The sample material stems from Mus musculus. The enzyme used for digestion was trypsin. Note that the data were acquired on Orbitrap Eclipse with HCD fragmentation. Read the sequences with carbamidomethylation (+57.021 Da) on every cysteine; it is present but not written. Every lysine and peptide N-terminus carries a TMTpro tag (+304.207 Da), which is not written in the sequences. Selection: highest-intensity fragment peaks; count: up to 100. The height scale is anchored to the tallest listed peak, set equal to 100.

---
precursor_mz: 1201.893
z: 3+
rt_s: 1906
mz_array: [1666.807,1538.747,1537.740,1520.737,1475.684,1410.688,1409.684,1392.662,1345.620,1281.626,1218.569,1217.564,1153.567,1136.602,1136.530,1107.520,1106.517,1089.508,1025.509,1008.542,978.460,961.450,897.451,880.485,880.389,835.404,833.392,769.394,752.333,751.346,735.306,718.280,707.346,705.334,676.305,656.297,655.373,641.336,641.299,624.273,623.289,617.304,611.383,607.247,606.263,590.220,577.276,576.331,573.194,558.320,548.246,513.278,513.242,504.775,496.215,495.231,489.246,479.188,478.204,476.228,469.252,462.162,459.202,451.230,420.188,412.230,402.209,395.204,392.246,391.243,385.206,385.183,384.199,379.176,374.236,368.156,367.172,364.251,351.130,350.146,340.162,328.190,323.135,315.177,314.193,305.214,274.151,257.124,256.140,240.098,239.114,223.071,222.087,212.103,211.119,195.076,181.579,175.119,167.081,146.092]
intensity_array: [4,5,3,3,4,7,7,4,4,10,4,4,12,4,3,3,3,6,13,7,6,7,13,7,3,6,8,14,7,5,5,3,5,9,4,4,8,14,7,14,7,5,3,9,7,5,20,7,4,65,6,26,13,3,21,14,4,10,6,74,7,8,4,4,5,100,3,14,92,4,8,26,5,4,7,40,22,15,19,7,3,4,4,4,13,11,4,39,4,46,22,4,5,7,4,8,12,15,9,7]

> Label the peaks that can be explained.
- y1, 175.119
- y3, 379.176
- y4, 476.228
- y5, 577.276
- y6, 705.334
- y7, 833.392
- y8, 961.450
- y9, 1089.508
- y10, 1217.564
- y11, 1345.620
- b1, 392.246
- b3, 656.297
- b6, 978.460
- b7, 1106.517
- y3-CH4SO, 315.177
- y3-NH3++, 181.579
- y4-CH4SO, 412.230
- y4-NH3, 459.202
- y5-CH4SO, 513.278
- y6-CH4SO, 641.336
- y7-CH4SO, 769.394
- y8-CH4SO, 897.451
- y9-CH4SO, 1025.509
- y10-CH4SO, 1153.567
- y11-CH4SO, 1281.626
- y12-CH4SO, 1409.684
- y13-CH4SO, 1537.740
- b3-H3PO4, 558.320
- b4-H3PO4, 655.373
- b6-H3PO4, 880.485
- b7-H3PO4, 1008.542
- b8-H3PO4, 1136.602
- a1, 364.251
- internal QQQ, 385.183
- internal PPQQ, 451.230
- internal QQQQ, 513.242
- internal PPQQQQ, 707.346
- whole tag, 305.214
- b7 iso1, 1107.520
- y10 iso1, 1218.569
- y12-CH4SO iso1, 1410.688
- y13-CH4SO iso1, 1538.747

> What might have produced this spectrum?
SPS[Phospho]PPQQQQQQQQQQQQQQQQQTPGM[Oxidation]R
Match confidence: probable, 90%
Could also be: S[Phospho]PSPPQQQQQQQQQQQQQQQQQTPGM[Oxidation]R, outside chance, 5%
Localization is not certain.

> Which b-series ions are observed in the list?
b1, b3, b6 and b7.

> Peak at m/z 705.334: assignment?
m/z 705.334 is identified as y6, representing the last 6 residues (QTPGMR), charge 1+.

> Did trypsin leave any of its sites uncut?
It has none.